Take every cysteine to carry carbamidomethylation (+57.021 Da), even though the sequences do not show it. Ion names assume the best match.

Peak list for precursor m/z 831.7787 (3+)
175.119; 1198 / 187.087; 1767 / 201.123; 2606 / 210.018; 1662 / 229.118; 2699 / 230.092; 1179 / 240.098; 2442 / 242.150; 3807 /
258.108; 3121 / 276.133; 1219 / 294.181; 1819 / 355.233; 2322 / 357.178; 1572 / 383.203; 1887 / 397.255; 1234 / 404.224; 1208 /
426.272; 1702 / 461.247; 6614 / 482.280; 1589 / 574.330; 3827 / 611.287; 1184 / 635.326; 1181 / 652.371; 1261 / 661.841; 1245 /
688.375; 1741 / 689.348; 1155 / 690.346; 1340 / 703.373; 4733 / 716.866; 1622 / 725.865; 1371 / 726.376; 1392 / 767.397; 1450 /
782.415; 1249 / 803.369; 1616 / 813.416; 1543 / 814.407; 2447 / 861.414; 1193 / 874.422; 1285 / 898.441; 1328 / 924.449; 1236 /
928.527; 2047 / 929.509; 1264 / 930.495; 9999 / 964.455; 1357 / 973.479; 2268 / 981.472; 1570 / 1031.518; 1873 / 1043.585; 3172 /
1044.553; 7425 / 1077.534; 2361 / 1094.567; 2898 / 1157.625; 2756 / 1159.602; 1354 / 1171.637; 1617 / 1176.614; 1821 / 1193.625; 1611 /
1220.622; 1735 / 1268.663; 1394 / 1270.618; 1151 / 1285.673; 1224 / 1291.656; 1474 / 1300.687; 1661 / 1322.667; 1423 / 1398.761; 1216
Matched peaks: 175.119 = y1; 404.224 = y3; 461.247 = y4; 574.330 = y5; 703.373 = y6; 930.495 = y8; 1043.585 = y9; 1171.637 = y10; 1300.687 = y11; 924.449 = b8; 981.472 = b9; 1094.567 = b10; 1193.625 = b11; 1322.667 = b12; 661.841 = b12++; 725.865 = b13++; 782.415 = b14++; 813.416 = y7-H2O; 814.407 = y7-NH3; 964.455 = b9-NH3; 1077.534 = b10-NH3; 1176.614 = b11-NH3; 716.866 = b13-H2O++; 201.123 = internal VE-CO; 229.118 = internal VE; 240.098 = internal EQ-H2O; 242.150 = internal QL; 258.108 = internal EQ; 357.178 = internal VEQ
Peptide: QYLPHDAVGLVEQLVQELGTQR (high, 98%)
Formula: C110H177N31O35
Species: Toxoplasma gondii
Observed mass: 2492.314 Da
Residues the ladder does not order: Q1-V8, V15-Q16, T20-Q21

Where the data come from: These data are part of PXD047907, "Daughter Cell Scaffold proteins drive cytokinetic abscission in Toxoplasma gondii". The biological source of the sample is Toxoplasma gondii GT1. Recorded for this sample: material: tachyzoites. The sample was digested using trypsin. Data were collected on Q Exactive.